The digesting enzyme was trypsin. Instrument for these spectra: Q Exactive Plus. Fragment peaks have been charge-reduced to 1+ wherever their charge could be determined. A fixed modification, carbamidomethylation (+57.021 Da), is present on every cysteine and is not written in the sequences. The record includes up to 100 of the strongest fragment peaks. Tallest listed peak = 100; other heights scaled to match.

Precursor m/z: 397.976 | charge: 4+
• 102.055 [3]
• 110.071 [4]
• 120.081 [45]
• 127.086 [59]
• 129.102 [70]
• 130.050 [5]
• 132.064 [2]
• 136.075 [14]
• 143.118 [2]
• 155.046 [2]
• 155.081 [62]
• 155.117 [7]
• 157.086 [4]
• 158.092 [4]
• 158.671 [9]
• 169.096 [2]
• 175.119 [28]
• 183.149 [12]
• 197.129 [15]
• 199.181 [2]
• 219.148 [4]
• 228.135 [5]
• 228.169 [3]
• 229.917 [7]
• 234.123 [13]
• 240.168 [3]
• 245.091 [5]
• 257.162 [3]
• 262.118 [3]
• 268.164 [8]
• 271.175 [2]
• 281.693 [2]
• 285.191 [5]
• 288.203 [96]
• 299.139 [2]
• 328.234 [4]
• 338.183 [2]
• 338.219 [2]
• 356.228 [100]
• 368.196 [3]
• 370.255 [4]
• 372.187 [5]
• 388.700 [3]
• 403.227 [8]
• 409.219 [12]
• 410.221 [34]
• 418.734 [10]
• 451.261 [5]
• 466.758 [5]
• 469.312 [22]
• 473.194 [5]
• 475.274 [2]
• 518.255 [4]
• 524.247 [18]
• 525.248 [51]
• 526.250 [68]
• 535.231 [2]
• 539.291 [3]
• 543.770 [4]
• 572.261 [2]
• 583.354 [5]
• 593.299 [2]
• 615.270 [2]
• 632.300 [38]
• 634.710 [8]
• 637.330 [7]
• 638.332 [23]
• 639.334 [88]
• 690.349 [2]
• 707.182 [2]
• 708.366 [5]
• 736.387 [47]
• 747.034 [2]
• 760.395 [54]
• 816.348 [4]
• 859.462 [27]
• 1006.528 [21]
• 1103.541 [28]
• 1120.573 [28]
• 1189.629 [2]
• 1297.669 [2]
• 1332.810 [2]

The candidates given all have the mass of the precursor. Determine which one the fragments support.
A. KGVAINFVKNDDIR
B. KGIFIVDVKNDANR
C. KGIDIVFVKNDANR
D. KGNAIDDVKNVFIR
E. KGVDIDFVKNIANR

A, KGVAINFVKNDDIR. Tally of matched b and y ions: 13 for A, 1 for B, 1 for C, 2 for D and 2 for E.

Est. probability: 99%
Marked peaks:
m/z 175.12: y1
m/z 288.20: y2
m/z 403.23: y3
m/z 518.26: y4
m/z 632.30: y5
m/z 760.40: y6
m/z 859.46: y7
m/z 1006.53: y8
m/z 1120.57: y9
m/z 285.19: b3
m/z 356.23: b4
m/z 469.31: b5
m/z 583.35: b6
m/z 158.09: y1-NH3
m/z 271.18: y2-NH3
m/z 615.27: y5-NH3
m/z 372.19: y6-NH3^2
m/z 1103.54: y9-NH3
m/z 169.10: b2-NH3
m/z 268.16: b3-NH3
m/z 338.22: b4-H2O
m/z 328.23: a4
m/z 228.14: int IN
m/z 228.17: int VK
m/z 234.12: int NF-CO
m/z 262.12: int NF
m/z 120.08: immonium F